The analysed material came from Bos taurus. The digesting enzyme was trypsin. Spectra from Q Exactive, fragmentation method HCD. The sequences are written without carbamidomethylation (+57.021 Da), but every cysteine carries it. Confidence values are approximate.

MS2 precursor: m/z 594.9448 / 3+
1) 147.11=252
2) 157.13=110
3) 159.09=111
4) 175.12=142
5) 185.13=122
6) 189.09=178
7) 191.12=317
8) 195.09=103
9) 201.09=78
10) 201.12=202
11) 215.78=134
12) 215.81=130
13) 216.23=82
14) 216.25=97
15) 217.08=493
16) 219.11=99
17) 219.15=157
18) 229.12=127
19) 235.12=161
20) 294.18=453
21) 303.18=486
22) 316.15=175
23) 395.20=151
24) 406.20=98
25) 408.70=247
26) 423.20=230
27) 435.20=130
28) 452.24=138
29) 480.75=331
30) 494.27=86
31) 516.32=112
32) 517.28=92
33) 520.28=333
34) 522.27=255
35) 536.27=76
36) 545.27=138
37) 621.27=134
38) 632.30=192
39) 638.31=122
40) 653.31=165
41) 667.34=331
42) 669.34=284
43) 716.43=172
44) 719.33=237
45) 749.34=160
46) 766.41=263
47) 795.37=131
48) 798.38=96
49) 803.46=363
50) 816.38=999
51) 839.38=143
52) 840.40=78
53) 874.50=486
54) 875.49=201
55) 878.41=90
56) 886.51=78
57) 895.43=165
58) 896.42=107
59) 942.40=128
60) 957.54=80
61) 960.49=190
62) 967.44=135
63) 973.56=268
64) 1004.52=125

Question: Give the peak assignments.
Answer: 175.12 = y1, 303.18 = y2, 517.28 = y4, 632.30 = y5, 719.33 = y6, 816.38 = y7, 408.70 = y7^2, 219.11 = b2, 653.31 = b6, 839.38 = b7, 967.44 = b8, 798.38 = y7-18, 621.27 = y10-18^2, 191.12 = a2, 435.20 = PHAE internal, 749.34 = PHAEWQ internal, 159.09 = imm. W

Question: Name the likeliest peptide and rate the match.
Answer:
1) AFPHAEWQPSDVDQR 99%

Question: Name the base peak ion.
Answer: The identity of the m/z 816.38 peak is y7: the last 7 residues (PSDVDQR), charge 1+.

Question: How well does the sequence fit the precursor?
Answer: Taking 594.9447 as the calculated m/z, the error equals +0.2 ppm.

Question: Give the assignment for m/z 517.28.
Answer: Peak at m/z 517.28, assigned y4: the last 4 residues (VDQR), charge 1+.

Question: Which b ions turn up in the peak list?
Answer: b2, b6, b7 and b8.